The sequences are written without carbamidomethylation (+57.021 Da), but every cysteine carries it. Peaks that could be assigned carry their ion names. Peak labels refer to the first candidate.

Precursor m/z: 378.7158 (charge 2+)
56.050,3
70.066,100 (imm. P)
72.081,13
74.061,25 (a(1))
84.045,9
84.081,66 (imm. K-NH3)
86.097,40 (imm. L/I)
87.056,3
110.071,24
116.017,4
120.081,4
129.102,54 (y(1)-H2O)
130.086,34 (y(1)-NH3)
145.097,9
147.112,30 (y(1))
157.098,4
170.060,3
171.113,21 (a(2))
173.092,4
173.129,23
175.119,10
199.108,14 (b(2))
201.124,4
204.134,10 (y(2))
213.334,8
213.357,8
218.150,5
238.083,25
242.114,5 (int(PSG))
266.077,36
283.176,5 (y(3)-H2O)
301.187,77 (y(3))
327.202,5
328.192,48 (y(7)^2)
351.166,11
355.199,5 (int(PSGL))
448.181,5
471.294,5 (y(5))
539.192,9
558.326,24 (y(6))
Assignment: TPSGLPGK (99%)
Modified residues: none
Formula: C33H57N9O11
Bond coverage: 6 of 7
Organism: Dreissena polymorpha

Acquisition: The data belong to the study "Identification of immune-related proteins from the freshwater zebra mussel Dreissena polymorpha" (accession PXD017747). The sample originates from Dreissena polymorpha. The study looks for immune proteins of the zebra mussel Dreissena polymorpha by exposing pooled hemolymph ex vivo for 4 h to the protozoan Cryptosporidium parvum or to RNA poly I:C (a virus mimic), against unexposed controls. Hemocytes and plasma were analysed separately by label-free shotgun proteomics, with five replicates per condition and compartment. Hemolymph centrifuged into hemocytes (Tri-reagent extraction) and plasma (acetone precipitation); short SDS-PAGE migration, single band, trypsin digestion; nanoLC C18 90 min gradient, Q Exactive HF data-dependent Top20, spectral counting. The enzyme used for digestion was trypsin. The experiment used Q Exactive HF as its mass spectrometer.